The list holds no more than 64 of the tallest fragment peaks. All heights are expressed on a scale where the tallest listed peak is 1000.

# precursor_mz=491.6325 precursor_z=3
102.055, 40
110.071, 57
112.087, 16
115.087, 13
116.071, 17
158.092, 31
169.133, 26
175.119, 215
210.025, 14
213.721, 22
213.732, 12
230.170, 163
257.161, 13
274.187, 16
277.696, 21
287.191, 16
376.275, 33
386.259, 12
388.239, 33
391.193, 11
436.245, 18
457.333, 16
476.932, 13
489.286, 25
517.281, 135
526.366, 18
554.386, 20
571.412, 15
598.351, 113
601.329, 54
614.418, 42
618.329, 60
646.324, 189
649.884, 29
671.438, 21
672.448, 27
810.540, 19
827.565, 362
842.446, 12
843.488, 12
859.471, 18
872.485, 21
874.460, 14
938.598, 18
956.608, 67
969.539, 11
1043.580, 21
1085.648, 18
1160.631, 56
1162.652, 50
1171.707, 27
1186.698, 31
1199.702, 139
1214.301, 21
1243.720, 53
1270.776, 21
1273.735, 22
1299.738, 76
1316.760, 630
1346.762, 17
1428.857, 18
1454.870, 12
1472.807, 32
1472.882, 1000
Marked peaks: 175.119 [y1], 274.187 [y2], 827.565 [y5], 956.608 [y6], 1085.648 [y7], 1186.698 [y8], 287.191 [b1], 388.239 [b2], 517.281 [b3], 646.324 [b4], 842.446 [b6], 1199.702 [b7], 649.884 [b8^2], 158.092 [y1-NH3], 257.161 [y2-NH3], 614.418 [y3-NH3], 810.540 [y5-NH3], 938.598 [y6-H2O], 489.286 [a3], 618.329 [a4], 1171.707 [a7], 1472.882 [precursor], 554.386 [PVK(tmt) internal], 102.055 [immonium E], 112.087 [immonium R-NH3], 230.170 [cleaved tag]
Candidate sequences: {"(tmt)-GTEEPVK(tmt)VR": 0.99}
Protein match: Filamin-C (FLNC, Q14315)
Residues: 518-526
Species: Homo sapiens
Precursor neutral mass: 1471.876 Da
Order not fixed by the main ion series: P5-V6

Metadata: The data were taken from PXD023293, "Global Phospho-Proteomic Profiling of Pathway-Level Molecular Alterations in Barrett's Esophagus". Sample origin: Homo sapiens. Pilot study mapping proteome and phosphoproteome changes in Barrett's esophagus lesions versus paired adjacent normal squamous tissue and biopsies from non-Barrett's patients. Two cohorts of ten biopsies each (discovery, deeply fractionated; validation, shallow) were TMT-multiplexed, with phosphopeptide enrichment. Conditions of this sample: material: esophageal biopsy; multiplexed: Barrett's esophagus, paired adjacent normal and non-Barrett's control biopsies. The protein sample was treated with trypsin for digestion. The data come from Q Exactive HF-X. Peaks come from MaxQuant's processed lists, in which most multiply charged fragments are given as 1+.